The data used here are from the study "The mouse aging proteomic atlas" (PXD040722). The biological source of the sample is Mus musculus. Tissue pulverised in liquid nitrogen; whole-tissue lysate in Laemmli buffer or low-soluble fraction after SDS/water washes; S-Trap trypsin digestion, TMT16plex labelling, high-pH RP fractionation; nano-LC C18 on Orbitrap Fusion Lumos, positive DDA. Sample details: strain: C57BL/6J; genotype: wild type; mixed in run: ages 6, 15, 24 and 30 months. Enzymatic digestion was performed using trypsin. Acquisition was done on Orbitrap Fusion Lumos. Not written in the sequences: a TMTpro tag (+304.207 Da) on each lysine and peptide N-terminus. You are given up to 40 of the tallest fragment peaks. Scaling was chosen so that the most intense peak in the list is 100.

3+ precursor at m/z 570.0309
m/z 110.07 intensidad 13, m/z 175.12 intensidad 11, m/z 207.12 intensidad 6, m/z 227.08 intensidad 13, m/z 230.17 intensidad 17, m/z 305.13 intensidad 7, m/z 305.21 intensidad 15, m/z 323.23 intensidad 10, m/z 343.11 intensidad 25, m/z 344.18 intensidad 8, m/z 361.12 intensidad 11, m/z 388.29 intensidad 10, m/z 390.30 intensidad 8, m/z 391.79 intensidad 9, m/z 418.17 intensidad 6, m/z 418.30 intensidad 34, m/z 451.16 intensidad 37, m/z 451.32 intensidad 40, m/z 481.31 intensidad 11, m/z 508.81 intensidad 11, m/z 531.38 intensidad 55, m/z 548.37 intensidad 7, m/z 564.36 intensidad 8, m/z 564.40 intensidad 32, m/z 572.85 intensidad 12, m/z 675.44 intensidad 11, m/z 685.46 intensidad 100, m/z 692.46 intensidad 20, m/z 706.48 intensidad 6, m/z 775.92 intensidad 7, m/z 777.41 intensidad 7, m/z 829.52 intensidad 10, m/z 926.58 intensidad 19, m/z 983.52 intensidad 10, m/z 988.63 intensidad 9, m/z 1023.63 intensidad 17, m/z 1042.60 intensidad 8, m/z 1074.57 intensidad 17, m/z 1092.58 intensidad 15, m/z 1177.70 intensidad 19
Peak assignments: 451.32 y1, 564.40 y2, 692.46 y3, 829.52 y4, 926.58 y5, 1023.63 y6, 1177.70 y8, 418.30 b1, 531.38 b2, 685.46 b4, 508.81 b7^2+, 572.85 b8^2+, 675.44 y3-NH3, 390.30 a1, 564.36 precursor-NH3^3+, 110.07 H immonium, 305.21 tag ion
Leading candidate: LLPGPPHQLK (prob. 99%)
Theoretical neutral mass: 1707.0693 Da; Precursor mass error: +0.9 ppm; Cleavages seen: 8 of 9; Species: Mus musculus; Observed mass: 1707.071 Da; Residues whose order the peaks leave open: P3-G4